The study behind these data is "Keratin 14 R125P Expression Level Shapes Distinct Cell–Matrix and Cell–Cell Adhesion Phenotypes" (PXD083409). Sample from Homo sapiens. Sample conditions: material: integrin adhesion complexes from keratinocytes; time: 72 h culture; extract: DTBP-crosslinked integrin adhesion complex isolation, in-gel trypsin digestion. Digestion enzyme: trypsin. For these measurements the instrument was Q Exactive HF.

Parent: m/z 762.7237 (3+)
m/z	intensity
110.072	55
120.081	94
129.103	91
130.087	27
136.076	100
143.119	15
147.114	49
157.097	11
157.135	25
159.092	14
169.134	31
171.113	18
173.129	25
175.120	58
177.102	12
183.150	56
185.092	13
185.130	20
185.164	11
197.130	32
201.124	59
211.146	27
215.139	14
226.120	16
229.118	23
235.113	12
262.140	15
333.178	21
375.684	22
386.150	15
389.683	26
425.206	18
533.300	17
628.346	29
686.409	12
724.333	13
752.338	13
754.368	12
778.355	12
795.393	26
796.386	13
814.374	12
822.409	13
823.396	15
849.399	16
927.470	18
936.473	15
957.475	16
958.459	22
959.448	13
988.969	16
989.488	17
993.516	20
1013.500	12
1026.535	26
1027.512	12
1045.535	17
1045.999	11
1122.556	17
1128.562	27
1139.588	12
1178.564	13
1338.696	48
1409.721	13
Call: VPLADM[Oxidation]PHAPIGLYFDTVADK (0.99)
PTMs: oxidation on M6
Molecular formula: C105H160N24O31S
Mass error: +4.0 ppm
Share of listed intensity explained: 63%
Backbone bonds with an ion: 11 of 20
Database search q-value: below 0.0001
Residues the ladder does not order: V1-P2, A4-H8, P10-I11, G12-L13, F15-D16, T17-V18
Identified fragments: [(136.076, "Imm-Y"), (120.081, "Imm-F"), (129.103, "y(1)-18"), (201.124, "internal TV"), (183.150, "internal PL-28"), (110.072, "Imm-H"), (147.114, "y(1)"), (1338.696, "y(12)"), (197.130, "b(2)"), (169.134, "a(2)"), (211.146, "internal PL"), (130.087, "y(1)-17"), (1128.562, "y(10)"), (795.393, "y(7)"), (389.683, "y(7)-17^2+"), (173.129, "internal TV-28"), (157.135, "internal LA-28"), (958.459, "y(8)"), (333.178, "y(3)"), (185.130, "internal LA"), (171.113, "internal IG"), (533.300, "y(5)"), (1045.535, "y(19)^2+"), (988.969, "y(18)^2+"), (143.119, "internal IG-28"), (262.140, "y(2)"), (1409.721, "y(13)"), (1027.512, "b(10)-18"), (778.355, "y(7)-17")]